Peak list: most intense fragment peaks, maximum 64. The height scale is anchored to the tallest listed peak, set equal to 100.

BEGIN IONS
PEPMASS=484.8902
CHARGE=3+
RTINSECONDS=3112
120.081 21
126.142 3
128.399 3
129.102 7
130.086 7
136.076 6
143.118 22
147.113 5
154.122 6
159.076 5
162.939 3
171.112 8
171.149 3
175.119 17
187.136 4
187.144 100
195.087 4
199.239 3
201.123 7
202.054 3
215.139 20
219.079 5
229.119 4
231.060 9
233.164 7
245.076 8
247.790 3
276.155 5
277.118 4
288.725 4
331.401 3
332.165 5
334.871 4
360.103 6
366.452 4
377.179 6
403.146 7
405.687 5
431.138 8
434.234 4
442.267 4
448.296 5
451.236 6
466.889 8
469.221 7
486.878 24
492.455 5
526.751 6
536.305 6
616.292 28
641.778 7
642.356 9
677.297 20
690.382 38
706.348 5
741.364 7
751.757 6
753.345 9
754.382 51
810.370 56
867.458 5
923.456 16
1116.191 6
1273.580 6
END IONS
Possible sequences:
* VADDELGHFYMR [99%]
Formula: C64H93N17O20S
Calculated monoisotopic mass: 1451.6503 Da
Error: -1.1 ppm
Matched intensity: 36%
Bond coverage: 9 of 11
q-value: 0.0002
Species: Candidatus Thiodictyon
Neutral mass: 1451.649 Da
Fragment ions: 120.081 immonium F, 136.076 immonium Y, 143.118 a2, 171.112 b2, 175.119 y1, 360.103 DDE internal, 377.179 y5 2+, 405.687 y6 2+, 431.138 ADDE internal, 469.221 y3, 526.751 y8 2+, 616.292 y4, 641.778 y10 2+, 677.297 y11 2+, 753.345 y5, 810.370 y6, 923.456 y7

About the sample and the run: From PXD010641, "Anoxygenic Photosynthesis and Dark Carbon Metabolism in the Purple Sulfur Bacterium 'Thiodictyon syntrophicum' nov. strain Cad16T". Organism(s): Candidatus Thiodictyon syntrophicum str. Cad16. Sample conditions: strain: Cad16T; genome: GCA_002813775.1; material: cells from in situ dialysis bag culture; medium: autotrophic Pfennig's medium II; setting: Lake Cadagno chemocline, in situ. Proteins were cut into peptides with trypsin. Run on Q Exactive, fragmented with HCD.